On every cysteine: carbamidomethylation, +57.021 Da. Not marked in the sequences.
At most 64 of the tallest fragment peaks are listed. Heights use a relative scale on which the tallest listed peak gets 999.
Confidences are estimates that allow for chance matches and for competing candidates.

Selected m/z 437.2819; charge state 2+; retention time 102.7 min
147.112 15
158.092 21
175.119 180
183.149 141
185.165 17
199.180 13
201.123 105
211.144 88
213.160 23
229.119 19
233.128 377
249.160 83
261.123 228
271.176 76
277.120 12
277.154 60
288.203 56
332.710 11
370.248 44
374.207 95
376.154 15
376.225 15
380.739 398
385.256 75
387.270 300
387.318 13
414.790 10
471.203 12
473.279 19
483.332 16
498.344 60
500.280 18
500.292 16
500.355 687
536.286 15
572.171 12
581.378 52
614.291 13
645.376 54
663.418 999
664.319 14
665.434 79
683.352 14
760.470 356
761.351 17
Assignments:
y1	175.12
y2	288.20
y3	387.27
y4	500.36
y5	663.42
y6	760.47
y6(2+)	380.74
b2	211.14
b3	374.21
y1-17	158.09
y2-17	271.18
y3-17	370.25
y4-17	483.33
a2	183.15
internal IV-28	185.17
internal IV	213.16
internal PY-28	233.13
internal YI-28	249.16
internal PY	261.12
internal YI	277.15
internal YIV	376.23
internal PYIV	473.28
Call: LPYIVLR
Confidence in the match: high, 99%
Mods: none; Chemical formula: C43H72N10O9; Calculated monoisotopic mass: 872.5484 Da; Precursor error: +1.0 ppm; Intensity explained: 87%; Cleavages seen: 6 of 6; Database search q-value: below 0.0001; Neutral mass: 872.549 Da; Residues the ladder does not order: none

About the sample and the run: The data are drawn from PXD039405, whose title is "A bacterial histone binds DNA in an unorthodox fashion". The sample: organism: Bdellovibrio bacteriovorus; material: cells; extract: whole cell extract; method: Q Exactive, HCD, 120 min gradient. Proteins were proteolysed with trypsin. The data were collected using HCD fragmentation.